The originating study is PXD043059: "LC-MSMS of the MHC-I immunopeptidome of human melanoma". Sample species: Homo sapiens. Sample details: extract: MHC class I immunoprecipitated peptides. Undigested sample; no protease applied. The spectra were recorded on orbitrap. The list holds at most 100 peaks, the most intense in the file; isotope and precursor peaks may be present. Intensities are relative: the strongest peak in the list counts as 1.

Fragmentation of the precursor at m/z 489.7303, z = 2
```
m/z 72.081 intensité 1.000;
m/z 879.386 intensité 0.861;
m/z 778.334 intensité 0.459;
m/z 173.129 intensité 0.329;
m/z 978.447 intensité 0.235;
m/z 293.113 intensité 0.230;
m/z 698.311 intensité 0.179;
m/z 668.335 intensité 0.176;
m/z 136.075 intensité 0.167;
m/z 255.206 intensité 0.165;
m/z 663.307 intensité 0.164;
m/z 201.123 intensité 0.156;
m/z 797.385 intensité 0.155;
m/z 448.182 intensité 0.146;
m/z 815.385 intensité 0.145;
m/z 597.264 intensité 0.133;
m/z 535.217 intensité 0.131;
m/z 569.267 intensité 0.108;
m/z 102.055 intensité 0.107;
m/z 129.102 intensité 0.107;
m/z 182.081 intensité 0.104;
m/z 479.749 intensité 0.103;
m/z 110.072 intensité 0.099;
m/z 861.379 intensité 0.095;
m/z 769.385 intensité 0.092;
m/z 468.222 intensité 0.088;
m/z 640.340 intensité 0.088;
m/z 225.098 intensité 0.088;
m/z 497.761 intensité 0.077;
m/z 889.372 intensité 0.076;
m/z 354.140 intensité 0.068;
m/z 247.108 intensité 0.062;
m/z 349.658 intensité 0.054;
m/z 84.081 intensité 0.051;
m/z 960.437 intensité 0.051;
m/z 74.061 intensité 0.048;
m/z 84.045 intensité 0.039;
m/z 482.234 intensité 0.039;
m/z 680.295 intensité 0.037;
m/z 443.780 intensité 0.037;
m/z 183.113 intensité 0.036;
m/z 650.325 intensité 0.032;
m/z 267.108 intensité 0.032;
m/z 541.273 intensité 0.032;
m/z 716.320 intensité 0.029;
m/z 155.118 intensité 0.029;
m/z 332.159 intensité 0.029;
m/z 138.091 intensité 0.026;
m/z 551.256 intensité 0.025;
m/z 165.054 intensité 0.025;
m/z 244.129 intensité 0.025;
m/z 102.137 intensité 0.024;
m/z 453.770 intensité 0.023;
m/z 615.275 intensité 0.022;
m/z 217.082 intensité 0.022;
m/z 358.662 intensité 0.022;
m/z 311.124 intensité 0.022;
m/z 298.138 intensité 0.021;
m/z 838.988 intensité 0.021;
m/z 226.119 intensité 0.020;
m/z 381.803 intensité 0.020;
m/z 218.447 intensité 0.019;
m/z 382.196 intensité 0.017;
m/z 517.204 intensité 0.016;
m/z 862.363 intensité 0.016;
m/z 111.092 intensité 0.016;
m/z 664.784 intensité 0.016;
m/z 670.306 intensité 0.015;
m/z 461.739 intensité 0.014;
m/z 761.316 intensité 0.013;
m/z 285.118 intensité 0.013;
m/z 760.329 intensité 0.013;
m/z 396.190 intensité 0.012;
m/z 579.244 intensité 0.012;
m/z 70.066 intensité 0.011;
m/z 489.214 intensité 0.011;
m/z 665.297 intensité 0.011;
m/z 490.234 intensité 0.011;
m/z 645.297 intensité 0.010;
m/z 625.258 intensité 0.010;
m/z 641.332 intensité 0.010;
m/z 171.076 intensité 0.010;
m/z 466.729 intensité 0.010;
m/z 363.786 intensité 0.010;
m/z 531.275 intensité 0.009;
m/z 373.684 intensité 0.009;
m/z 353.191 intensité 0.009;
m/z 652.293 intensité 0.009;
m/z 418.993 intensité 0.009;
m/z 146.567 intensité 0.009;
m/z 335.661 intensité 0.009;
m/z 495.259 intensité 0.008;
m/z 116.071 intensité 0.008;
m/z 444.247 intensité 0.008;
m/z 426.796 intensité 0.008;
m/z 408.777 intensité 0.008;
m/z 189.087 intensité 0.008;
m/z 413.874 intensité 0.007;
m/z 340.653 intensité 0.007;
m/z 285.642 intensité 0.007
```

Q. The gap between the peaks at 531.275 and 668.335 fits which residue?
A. It works out to 137.060, which fits histidine (H) (residue mass 137.059).

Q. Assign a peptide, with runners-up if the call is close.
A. VTDKSHEY
Certainty: 0.99

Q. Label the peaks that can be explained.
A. 72.081 = imm. V, 74.061 = imm. T, 84.045 = imm. E-H2O, 84.081 = imm. K-NH3, 102.055 = imm. E, 110.072 = imm. H, 136.075 = imm. Y, 173.129 = a2, 182.081 = y1, 183.113 = b2-H2O, 189.087 = internal-TD-CO, 201.123 = b2, 217.082 = internal-TD, 225.098 = internal-SH, 244.129 = internal-DK, 267.108 = internal-HE, 293.113 = y2-H2O, 298.138 = b3-H2O, 311.124 = y2, 332.159 = y5++, 353.191 = internal-KSH, 354.140 = internal-SHE, 444.247 = b4, 448.182 = y3, 468.222 = internal-DKSH, 482.234 = internal-KSHE, 517.204 = y4-H2O, 531.275 = b5, 535.217 = y4, 640.340 = a6, 645.297 = y5-H2O, 650.325 = b6-H2O, 663.307 = y5, 668.335 = b6, 760.329 = y6-H2O, 761.316 = y6-NH3, 769.385 = a7, 778.334 = y6, 797.385 = b7, 861.379 = y7-H2O, 862.363 = y7-NH3, 879.386 = y7, 978.447 = precursor

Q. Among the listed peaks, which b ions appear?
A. b2, b4, b5, b6 and b7.